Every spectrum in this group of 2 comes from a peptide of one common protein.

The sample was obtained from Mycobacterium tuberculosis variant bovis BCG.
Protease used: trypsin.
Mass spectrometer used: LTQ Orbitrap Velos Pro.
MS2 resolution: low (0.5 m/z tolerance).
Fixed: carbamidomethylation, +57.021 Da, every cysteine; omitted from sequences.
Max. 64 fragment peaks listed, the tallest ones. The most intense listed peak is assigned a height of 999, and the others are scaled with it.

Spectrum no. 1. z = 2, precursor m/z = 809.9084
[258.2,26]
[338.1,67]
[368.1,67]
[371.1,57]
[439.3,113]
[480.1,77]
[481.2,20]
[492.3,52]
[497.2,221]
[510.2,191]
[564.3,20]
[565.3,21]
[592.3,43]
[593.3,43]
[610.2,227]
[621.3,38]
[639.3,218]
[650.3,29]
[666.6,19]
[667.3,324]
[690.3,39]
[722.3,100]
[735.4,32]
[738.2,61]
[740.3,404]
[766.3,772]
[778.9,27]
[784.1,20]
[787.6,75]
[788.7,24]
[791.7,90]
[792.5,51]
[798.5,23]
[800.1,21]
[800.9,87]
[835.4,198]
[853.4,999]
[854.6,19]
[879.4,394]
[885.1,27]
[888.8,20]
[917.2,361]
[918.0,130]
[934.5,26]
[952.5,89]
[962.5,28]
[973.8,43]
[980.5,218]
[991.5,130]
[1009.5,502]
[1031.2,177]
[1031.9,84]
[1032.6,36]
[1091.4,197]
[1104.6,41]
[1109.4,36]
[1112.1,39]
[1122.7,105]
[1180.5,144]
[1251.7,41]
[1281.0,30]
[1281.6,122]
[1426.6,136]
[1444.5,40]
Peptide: [Gln->pyro-Glu]-QQQELGVLTEATYR - 0.99
Peak annotations:
[258.2,26] = n/a
[338.1,67] = y2
[368.1,67] = b3
[371.1,57] = n/a
[439.3,113] = y3
[480.1,77] = b4-NH3
[481.2,20] = b4-NH3+i
[492.3,52] = y4-H2O
[497.2,221] = b4
[510.2,191] = y4
[564.3,20] = n/a
[565.3,21] = n/a
[592.3,43] = b5-H2O
[593.3,43] = n/a
[610.2,227] = b5
[621.3,38] = y5-H2O
[639.3,218] = y5
[650.3,29] = b6-NH3
[666.6,19] = n/a
[667.3,324] = b6
[690.3,39] = y12²⁺
[722.3,100] = y6-H2O
[735.4,32] = n/a
[738.2,61] = n/a
[740.3,404] = y6
[766.3,772] = b7
[778.9,27] = n/a
[784.1,20] = n/a
[787.6,75] = n/a
[788.7,24] = n/a
[791.7,90] = n/a
[792.5,51] = n/a
[798.5,23] = n/a
[800.1,21] = n/a
[800.9,87] = precursor-H2O²⁺
[835.4,198] = y7-H2O
[853.4,999] = y7
[854.6,19] = n/a
[879.4,394] = b8
[885.1,27] = n/a
[888.8,20] = n/a
[917.2,361] = n/a
[918.0,130] = n/a
[934.5,26] = y8-H2O
[952.5,89] = y8
[962.5,28] = b9-H2O
[973.8,43] = n/a
[980.5,218] = b9
[991.5,130] = y9-H2O
[1009.5,502] = y9
[1031.2,177] = n/a
[1031.9,84] = n/a
[1032.6,36] = n/a
[1091.4,197] = b10-H2O
[1104.6,41] = y10-H2O
[1109.4,36] = b10
[1112.1,39] = n/a
[1122.7,105] = y10
[1180.5,144] = b11
[1251.7,41] = y11
[1281.0,30] = n/a
[1281.6,122] = b12
[1426.6,136] = b13-H2O
[1444.5,40] = n/a

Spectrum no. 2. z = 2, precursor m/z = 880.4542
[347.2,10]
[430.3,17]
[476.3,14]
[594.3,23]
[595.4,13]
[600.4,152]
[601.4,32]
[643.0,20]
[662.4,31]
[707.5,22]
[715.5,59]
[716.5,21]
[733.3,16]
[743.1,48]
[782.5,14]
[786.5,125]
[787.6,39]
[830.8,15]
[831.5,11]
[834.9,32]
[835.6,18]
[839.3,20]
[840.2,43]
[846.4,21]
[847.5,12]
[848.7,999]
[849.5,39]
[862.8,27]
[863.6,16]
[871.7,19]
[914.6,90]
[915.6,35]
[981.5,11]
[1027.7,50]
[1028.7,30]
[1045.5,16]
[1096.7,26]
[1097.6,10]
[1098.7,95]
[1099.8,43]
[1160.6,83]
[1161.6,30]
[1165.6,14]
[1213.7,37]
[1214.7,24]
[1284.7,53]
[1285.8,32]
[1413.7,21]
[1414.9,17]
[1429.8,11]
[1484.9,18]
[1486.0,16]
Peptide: M[Oxidation]QAEADALKADGIVGVR - 0.99
Peak annotations:
[347.2,10] = b3
[430.3,17] = y4
[476.3,14] = n/a
[594.3,23] = n/a
[595.4,13] = n/a
[600.4,152] = y6
[601.4,32] = y6+i
[643.0,20] = n/a
[662.4,31] = b6
[707.5,22] = y14²⁺
[715.5,59] = y7
[716.5,21] = y7+i
[733.3,16] = b7
[743.1,48] = y15²⁺
[782.5,14] = n/a
[786.5,125] = y8
[787.6,39] = y8+i
[830.8,15] = n/a
[831.5,11] = n/a
[834.9,32] = n/a
[835.6,18] = n/a
[839.3,20] = n/a
[840.2,43] = n/a
[846.4,21] = b8
[847.5,12] = b8+i
[848.7,999] = n/a
[849.5,39] = n/a
[862.8,27] = n/a
[863.6,16] = n/a
[871.7,19] = n/a
[914.6,90] = y9
[915.6,35] = y9+i
[981.5,11] = n/a
[1027.7,50] = y10
[1028.7,30] = y10+i
[1045.5,16] = b10
[1096.7,26] = n/a
[1097.6,10] = n/a
[1098.7,95] = y11
[1099.8,43] = y11+i
[1160.6,83] = b11
[1161.6,30] = b11+i
[1165.6,14] = n/a
[1213.7,37] = y12
[1214.7,24] = y12+i
[1284.7,53] = y13
[1285.8,32] = y13+i
[1413.7,21] = y14
[1414.9,17] = y14+i
[1429.8,11] = n/a
[1484.9,18] = n/a
[1486.0,16] = n/a

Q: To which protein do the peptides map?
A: Encapsulin nanocompartment protein Rv1762c (Rv1762c, O06797).

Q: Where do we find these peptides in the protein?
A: QQQELGVLTEATYR (61-74), MQAEADALKADGIVGVR (83-99).

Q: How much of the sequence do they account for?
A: Coverage 12% (31/262 residues).